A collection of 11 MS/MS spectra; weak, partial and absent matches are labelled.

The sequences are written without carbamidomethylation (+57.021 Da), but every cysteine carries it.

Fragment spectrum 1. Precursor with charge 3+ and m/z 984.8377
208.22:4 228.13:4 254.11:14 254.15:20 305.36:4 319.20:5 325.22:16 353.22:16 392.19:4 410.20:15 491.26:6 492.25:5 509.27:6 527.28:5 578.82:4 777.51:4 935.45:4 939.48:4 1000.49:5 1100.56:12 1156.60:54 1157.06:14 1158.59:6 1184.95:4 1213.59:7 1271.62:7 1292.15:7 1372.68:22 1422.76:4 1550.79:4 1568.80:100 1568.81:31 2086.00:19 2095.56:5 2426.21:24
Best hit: SSPVGVINLSEATEPVTDGPNKFFFTAK - 0.90
Annotation:
228.13  internal-IN
254.11  b3-18
254.15  internal-PVG
319.20  y3
353.22  internal-PVGV
410.20  b5-18
509.27  b6-18
527.28  b6
578.82  y10^2
935.45  y17^2
1156.60  y10
1157.06  y21^2
1213.59  y22^2
1271.62  y11
1372.68  y12
1550.79  y14-18
1568.81  y14
2086.00  y19
2426.21  y22

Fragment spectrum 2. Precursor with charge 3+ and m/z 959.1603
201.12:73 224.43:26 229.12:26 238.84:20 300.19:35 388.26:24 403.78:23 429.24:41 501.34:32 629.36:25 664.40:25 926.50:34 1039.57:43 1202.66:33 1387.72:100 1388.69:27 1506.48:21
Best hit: SIVEISSISGTEADVGQYLFDYLLQK - 0.90
Annotation:
201.12  b2
229.12  internal-VE
300.19  b3
388.26  y3
429.24  b4
501.34  y4
629.36  b6
664.40  y5
926.50  y7
1039.57  y8
1202.66  y9
1387.72  y11

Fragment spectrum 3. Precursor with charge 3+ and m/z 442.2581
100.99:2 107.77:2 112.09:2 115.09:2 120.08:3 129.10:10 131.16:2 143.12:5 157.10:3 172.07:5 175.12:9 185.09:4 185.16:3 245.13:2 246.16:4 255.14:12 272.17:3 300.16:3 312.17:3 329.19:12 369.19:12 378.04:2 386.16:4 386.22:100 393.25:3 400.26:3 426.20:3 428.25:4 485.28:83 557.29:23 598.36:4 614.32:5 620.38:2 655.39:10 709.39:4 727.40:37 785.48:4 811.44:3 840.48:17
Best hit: KGEIEIGIVGGPR - 0.99
Annotation:
112.09  immonium R-17
129.10  internal-VG-28
157.10  internal-VG
175.12  y1
255.14  y2-17
272.17  y2
300.16  internal-GEI
312.17  y3-17
329.19  y3
369.19  y4-17
386.22  y4
400.26  a4
428.25  b4
485.28  y5
557.29  b5
598.36  y6
655.39  y7
709.39  b7-18
727.40  b7
840.48  b8

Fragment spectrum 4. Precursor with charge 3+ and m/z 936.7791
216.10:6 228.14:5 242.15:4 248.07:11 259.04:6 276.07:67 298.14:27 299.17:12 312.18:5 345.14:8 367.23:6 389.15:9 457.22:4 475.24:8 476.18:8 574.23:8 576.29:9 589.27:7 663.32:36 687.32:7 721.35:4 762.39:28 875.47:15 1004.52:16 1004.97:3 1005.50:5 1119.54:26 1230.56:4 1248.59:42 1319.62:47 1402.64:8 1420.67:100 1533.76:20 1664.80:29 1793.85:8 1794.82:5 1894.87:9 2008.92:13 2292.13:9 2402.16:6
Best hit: DCIQGLINTEMITAEDEIVSTYHR - 0.99
Annotation:
216.10  internal-NT
228.14  internal-IN
242.15  internal-IQ
248.07  a2
276.07  b2
299.17  internal-IQG
312.18  y2
345.14  internal-NTE
389.15  b3
475.24  y3
476.18  internal-NTEM
574.23  b5
576.29  y4
663.32  y5
687.32  b6
762.39  y6
875.47  y7
1004.52  y8
1004.97  y17^2
1119.54  y9
1230.56  y10-18
1248.59  y10
1319.62  y11
1420.67  y12
1533.76  y13
1664.80  y14
1793.85  y15
1894.87  y16
2008.92  y17
2292.13  y20
2402.16  y21-18

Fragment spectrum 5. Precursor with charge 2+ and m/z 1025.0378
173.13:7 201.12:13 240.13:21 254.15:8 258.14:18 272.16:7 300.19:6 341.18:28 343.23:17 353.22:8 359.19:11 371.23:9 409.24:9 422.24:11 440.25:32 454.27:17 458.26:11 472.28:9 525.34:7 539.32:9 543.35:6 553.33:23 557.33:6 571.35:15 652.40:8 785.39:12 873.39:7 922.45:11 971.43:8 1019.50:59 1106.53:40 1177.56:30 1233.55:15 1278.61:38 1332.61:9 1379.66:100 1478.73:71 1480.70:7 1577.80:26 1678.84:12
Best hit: LSGLTVVTTASPHNFDYVK - 0.99
Annotation:
173.13  a2
201.12  b2
240.13  b3-18
254.15  internal-GLT-18
258.14  b3
272.16  internal-GLT
300.19  internal-TVV
343.23  a4
353.22  b4-18
359.19  internal-SGLT
371.23  b4
409.24  y3
454.27  b5-18
472.28  b5
543.35  a6
553.33  b6-18
571.35  b6
652.40  b7-18
785.39  y6
922.45  y7
1019.50  y8
1106.53  y9
1177.56  y10
1278.61  y11
1379.66  y12
1478.73  y13
1577.80  y14
1678.84  y15

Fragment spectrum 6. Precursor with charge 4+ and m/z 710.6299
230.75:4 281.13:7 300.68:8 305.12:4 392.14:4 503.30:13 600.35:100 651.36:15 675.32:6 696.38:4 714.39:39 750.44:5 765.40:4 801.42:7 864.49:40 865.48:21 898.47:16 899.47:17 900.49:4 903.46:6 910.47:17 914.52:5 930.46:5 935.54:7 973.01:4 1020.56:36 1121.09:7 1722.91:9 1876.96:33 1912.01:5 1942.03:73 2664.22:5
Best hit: LRFSFVNVGPPTRAPSTNPSNPGAVTR - 0.90
Annotation:
300.68  y6^2
503.30  y5
600.35  y6
651.36  b5
696.38  y7-18
714.39  y7
750.44  b6
801.42  y8
864.49  b7
898.47  y9
899.47  y9+i
910.47  y18^2
930.46  y19-17^2
1020.56  b9
1722.91  y17
1876.96  y19
1942.03  b18

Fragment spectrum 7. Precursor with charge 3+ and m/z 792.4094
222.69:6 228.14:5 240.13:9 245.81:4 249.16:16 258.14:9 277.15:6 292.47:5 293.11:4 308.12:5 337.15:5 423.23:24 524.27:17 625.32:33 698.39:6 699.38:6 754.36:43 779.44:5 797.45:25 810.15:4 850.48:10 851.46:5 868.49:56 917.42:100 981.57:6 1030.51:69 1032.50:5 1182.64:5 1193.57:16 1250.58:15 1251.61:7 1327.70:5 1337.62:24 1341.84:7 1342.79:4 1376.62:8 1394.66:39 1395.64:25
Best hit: EKAQALGVAIGSGYLYETTFEK - 0.99
Annotation:
228.14  internal-GVA
240.13  b2-18
249.16  internal-YL-28
258.14  b2
277.15  internal-YL
293.11  internal-YE
308.12  internal-SGY
423.23  y3
524.27  y4
625.32  y5
698.39  b7
754.36  y6
779.44  b8-18
797.45  b8
850.48  b9-18
851.46  b9-17
868.49  b9
917.42  y7
981.57  b10
1030.51  y8
1182.64  b13
1193.57  y9
1250.58  y10
1327.70  b14-18
1337.62  y11
1376.62  y12-18
1394.66  y12

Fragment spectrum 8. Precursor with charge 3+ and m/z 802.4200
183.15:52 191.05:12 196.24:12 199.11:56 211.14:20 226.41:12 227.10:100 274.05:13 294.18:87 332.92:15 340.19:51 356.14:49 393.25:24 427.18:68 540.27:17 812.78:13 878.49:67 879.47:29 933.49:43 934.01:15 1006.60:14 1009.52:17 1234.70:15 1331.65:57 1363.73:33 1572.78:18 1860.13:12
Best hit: LPEEAPELYEDLKGSELVVFK - 0.90
Annotation:
183.15  a2
199.11  internal-PE-28
211.14  b2
227.10  internal-PE
294.18  y2
340.19  b3
356.14  internal-PEE
393.25  y3
427.18  internal-PEEA
540.27  b5
878.49  y8
933.49  y16^2
1006.60  y9
1234.70  y11
1363.73  y12

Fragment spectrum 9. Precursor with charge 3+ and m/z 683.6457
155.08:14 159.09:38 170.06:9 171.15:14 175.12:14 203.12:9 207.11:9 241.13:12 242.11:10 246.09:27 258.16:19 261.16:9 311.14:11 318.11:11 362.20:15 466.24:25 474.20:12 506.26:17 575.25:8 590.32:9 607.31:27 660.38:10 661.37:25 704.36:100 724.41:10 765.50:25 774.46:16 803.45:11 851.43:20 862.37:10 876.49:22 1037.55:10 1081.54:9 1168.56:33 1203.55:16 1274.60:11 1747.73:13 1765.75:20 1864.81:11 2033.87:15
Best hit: MNIAMDVASSEFYKEDAK - 0.60
Annotation:
246.09  b2
590.32  y5
1203.55  y10
1274.60  y11

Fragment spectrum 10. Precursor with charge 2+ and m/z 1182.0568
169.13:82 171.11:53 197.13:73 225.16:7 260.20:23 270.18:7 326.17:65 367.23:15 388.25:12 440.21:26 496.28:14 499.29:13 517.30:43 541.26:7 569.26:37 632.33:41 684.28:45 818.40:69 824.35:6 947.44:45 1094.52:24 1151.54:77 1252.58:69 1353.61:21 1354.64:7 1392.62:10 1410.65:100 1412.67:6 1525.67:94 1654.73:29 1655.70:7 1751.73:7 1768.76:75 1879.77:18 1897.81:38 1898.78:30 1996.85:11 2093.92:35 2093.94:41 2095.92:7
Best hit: VAVPVENEDGTTGFEWDEQLK - 0.99
Annotation:
169.13  internal-VP-28
171.11  b2
197.13  internal-VP
260.20  y2
270.18  b3
326.17  internal-PVE
367.23  b4
388.25  y3
440.21  internal-PVEN
499.29  y4-18
517.30  y4
569.26  internal-PVENE
632.33  y5
684.28  internal-PVENED
818.40  y6
947.44  y7
1094.52  y8
1151.54  y9
1252.58  y10
1353.61  y11
1392.62  y12-18
1410.65  y12
1525.67  y13
1654.73  y14
1751.73  y15-17
1768.76  y15
1879.77  y16-18
1897.81  y16
1996.85  y17
2093.94  y18

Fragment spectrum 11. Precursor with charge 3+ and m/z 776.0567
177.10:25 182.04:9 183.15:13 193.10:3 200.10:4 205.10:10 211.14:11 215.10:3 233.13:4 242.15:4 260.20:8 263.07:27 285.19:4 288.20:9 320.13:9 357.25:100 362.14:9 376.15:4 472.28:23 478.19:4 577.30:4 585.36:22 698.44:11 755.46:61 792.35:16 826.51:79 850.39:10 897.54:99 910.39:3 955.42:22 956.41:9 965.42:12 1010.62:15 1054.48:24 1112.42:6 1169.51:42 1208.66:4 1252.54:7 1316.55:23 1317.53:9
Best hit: GFDSAKGEYVDM[Oxidation]IAAGILDPLK - 0.99
Annotation:
177.10  a2
183.15  internal-PL-28
200.10  internal-AAG
205.10  b2
211.14  internal-PL
215.10  internal-VD
242.15  internal-AGI
260.20  y2
263.07  internal-DM[Oxidation]
320.13  b3
357.25  y3
362.14  internal-VDM[Oxidation]
376.15  internal-DM[Oxidation]I
472.28  y4
478.19  b5
585.36  y5
698.44  y6
755.46  y7
792.35  b8
826.51  y8
897.54  y9
955.42  b9
1010.62  y10
1054.48  b10
1169.51  b11
1316.55  b12

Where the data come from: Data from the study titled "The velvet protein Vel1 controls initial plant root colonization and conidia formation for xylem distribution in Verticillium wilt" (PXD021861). The sample analysed here came from Verticillium dahliae JR2. The protease used was trypsin. Instrument for these spectra: Q Exactive HF. These are deconvoluted peaks, so an ion of higher charge, the precursor included, can appear at its 1+ m/z.